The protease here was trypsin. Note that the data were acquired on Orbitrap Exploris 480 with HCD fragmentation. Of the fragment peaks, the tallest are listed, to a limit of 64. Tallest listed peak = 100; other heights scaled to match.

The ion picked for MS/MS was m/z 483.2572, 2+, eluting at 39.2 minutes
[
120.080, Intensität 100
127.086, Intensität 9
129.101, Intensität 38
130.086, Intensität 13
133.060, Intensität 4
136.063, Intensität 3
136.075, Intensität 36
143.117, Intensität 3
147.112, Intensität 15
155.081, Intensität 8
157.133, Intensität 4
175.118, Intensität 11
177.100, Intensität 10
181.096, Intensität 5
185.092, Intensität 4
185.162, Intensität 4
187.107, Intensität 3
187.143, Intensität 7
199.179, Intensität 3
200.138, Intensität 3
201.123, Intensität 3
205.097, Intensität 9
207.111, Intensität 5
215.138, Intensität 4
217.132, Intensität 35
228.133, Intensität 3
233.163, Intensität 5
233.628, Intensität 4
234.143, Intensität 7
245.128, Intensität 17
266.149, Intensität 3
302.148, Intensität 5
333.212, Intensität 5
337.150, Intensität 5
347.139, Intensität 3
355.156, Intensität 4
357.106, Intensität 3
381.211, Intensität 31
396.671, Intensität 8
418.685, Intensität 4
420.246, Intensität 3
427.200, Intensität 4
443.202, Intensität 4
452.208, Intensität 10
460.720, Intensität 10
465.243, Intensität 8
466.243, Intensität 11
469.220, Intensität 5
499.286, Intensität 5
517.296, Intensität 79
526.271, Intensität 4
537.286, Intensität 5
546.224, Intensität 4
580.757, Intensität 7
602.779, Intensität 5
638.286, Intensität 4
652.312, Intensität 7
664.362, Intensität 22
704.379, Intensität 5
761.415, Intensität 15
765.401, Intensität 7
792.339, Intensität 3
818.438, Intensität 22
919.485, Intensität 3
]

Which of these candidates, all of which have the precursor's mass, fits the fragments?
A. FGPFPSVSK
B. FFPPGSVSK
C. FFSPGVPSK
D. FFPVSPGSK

Choose A, FGPFPSVSK. Matches (b and y ions) = 11 for A, 5 for B, 3 for C and 3 for D.

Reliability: almost certain, 99%
Peak annotations: y1 +K = 147.112; y2 +S = 234.143; y3 +V = 333.212; y4 +S = 420.246; y5 +P = 517.296; y6 +F = 664.362; y7 +P = 761.415; y7++ = 381.211; y8 +G = 818.438; b2 +FG = 205.097; b3 +P = 302.148; y1-H2O = 129.101; y1-NH3 = 130.086; y5-H2O = 499.286; a2 = 177.100; internal GP-CO = 127.086; internal GP = 155.081; internal PS = 185.092; internal SV = 187.107; internal PF-CO = 217.132; internal PF = 245.128; immonium F = 120.080